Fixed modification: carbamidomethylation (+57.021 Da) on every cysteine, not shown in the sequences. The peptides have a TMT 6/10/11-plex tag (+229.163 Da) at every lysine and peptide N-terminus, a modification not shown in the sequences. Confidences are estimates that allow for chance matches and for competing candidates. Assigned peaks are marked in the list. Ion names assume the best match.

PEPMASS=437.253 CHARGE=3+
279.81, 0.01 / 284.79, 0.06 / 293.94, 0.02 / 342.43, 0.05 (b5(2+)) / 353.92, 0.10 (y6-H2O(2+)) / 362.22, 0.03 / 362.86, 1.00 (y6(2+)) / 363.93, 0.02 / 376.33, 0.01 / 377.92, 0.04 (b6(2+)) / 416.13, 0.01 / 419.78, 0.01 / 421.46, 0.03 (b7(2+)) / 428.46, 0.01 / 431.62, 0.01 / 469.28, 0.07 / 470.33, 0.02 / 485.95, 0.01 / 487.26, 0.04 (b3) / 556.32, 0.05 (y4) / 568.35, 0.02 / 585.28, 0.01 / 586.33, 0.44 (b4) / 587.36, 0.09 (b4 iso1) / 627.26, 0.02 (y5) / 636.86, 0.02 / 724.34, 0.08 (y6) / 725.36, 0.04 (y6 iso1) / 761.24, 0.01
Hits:
1) AVSVPASFFR [confident, 99%]
Modifications: only the fixed ones
Chemical formula: C59[13C]4H97N14[15N]O15
Theoretical neutral mass: 1308.7393 Da
Matched intensity: 84%
Bonds covered: 5 of 9
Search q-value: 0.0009
Source protein: Insulin receptor substrate 4 (IRS4, O14654)
Observed mass: 1308.737 Da

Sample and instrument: The sample comes from Homo sapiens. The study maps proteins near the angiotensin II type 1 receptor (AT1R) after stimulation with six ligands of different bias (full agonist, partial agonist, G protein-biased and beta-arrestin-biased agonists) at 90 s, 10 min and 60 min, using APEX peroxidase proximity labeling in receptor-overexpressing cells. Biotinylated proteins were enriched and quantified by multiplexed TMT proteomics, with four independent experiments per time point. Sample conditions: material: cells (streptavidin-enriched proximity-labeled proteins); genotype: doxycycline-inducible AT1R-APEX overexpression; extract: biotin-streptavidin enrichment; method: TMT multiplexed labeling, Orbitrap. The peptides come from proteins digested with trypsin. Fragmentation technique: CID. Fragment m/z values are accurate only to about 0.5.